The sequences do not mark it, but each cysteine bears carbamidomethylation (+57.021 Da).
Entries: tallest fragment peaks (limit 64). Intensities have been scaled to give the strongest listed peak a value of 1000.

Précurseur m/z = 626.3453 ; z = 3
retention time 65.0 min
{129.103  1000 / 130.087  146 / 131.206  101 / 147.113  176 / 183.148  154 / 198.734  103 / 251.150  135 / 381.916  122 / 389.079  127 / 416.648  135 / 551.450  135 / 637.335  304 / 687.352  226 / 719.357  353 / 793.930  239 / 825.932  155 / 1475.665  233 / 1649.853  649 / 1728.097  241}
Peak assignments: 147.113 [y(1)], 637.335 [y(5)], 719.357 [y(13)^2], 1649.853 [y(15)], 129.103 [y(1)-H2O], 130.087 [y(1)-NH3], 687.352 [y(13)-CH4SO^2]
Candidates:
1. KVVLTGPSKDNTPM[Oxidation]FVK	good, 90%
Theoretical neutral mass: 1876.0128 Da; Precursor mass error: +0.7 ppm; Intensity explained: 60%; Precursor neutral mass: 1876.014 Da; Stretches of unproven order: K1-V2, V3-L4, T5-T12, P13-V16

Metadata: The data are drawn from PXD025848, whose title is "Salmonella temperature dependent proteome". The sample was taken from Salmonella enterica subsp. enterica serovar Typhimurium str. 14028S. The sample: strain: 14028s (NCTC 12023); genotype: wild type; material: whole cell lysate; treatment: growth temperature 20 °C; medium: LB medium. The proteins had been digested by trypsin. Run on Q Exactive.